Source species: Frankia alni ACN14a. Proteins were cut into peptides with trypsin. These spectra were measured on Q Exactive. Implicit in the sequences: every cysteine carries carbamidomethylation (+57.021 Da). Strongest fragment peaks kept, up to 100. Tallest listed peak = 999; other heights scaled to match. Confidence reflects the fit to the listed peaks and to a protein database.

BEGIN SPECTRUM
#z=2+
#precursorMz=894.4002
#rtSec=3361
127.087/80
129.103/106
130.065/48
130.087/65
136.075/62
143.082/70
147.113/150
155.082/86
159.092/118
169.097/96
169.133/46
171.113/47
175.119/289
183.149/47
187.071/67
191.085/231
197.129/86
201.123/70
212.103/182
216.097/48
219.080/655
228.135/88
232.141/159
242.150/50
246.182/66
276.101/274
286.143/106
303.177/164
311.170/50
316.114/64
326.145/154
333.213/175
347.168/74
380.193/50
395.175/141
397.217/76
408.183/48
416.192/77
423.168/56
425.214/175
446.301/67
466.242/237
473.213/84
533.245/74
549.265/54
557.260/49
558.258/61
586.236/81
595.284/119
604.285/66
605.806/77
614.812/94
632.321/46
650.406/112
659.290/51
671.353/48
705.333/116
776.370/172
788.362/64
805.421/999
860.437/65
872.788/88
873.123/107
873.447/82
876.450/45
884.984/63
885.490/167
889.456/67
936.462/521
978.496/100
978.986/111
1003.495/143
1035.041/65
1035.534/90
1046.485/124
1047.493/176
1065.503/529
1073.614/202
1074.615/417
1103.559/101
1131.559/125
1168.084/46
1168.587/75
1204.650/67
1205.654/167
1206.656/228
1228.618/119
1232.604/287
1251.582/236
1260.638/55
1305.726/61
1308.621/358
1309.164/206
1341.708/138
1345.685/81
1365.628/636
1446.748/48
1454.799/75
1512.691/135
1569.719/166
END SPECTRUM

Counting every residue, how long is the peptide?
It has 16 residues.

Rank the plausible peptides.
M[Oxidation]AGFGGWEMPIEYAGR (0.99)

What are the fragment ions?
175.119 (y1 +R), 232.141 (y2 +G), 303.177 (y3 +A), 466.242 (y4 +Y), 595.284 (y5 +E), 805.421 (y7 +PI), 936.462 (y8 +M), 1065.503 (y9 +E), 1251.582 (y10 +W), 1365.628 (y12 +GG), 1512.691 (y13 +F), 1569.719 (y14 +G), 219.080 (b2 +M[Oxidation]A), 276.101 (b3 +G), 423.168 (b4 +F), 1047.493 (y9-H2O), 155.082 (b2-CH4SO), 212.103 (b3-CH4SO), 416.192 (b5-CH4SO), 473.213 (b6-CH4SO), 659.290 (b7-CH4SO), 191.085 (a2), 395.175 (a4), 136.075 (imm Y), 159.092 (imm W)
Probable second peptide in the scan: LSGDDIREGLTAIISVK/2 at m/z 894.00, with 147.113 (y1), 201.123 (b2), 246.182 (y2), 333.213 (y3), 446.301 (y4), 1228.618 (b12), 1341.708 (b13)